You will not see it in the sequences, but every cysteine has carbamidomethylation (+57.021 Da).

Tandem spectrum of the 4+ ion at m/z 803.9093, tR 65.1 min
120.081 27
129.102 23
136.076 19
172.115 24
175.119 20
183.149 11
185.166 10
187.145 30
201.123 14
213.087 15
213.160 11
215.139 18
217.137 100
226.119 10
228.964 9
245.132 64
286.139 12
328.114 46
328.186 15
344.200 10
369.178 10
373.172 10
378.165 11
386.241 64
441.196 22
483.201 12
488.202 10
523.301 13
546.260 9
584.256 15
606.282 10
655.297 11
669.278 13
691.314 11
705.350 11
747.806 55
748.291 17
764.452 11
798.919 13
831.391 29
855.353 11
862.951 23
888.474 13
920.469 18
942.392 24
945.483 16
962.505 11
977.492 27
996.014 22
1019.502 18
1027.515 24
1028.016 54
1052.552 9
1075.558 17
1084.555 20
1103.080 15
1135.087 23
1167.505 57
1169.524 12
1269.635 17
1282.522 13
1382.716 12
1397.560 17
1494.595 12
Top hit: MLVDSLGDITITNDGATLLDKM[Oxidation]DLQHPAAK
Confidence: confident, 99%
Other possibilities: nothing close
Mods: oxidation on M22; Calculated monoisotopic mass: 3211.6105 Da; Error: -0.7 ppm; Explained intensity: 59%; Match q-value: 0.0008; Observed mass: 3211.608 Da
Peak annotations:
386.24: y4+
523.30: y5+
764.45: y7+
1269.64: y11+
1382.72: y12+
798.92: y14++
862.95: y16++
920.47: y17++
977.49: y18++
1028.02: y19++
1084.56: y20++
1135.09: y21++
245.13: b2+
344.20: b3+
546.26: b5+
831.39: b8+
129.10: y1-H2O+
201.12: y2-NH3+
962.51: y9-CH4SO+
888.47: y17-CH4SO++
996.01: y19-CH4SO++
1019.50: y19-NH3++
1052.55: y20-CH4SO++
1075.56: y20-H2O++
1103.08: y21-CH4SO++
1027.52: b10-H2O+
217.14: a2+
185.17: internal LV-CO
187.15: internal IT-CO
213.16: internal LV
215.14: internal IT
286.14: internal LGD
328.19: internal LVD
373.17: internal DSLG

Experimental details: Experimental condition: organism: Metallosphaera javensis; material: whole cells; treatment: none (host monoculture). Cleavage enzyme: trypsin. Mass spectrometer Orbitrap Exploris 480, fragmentation HCD.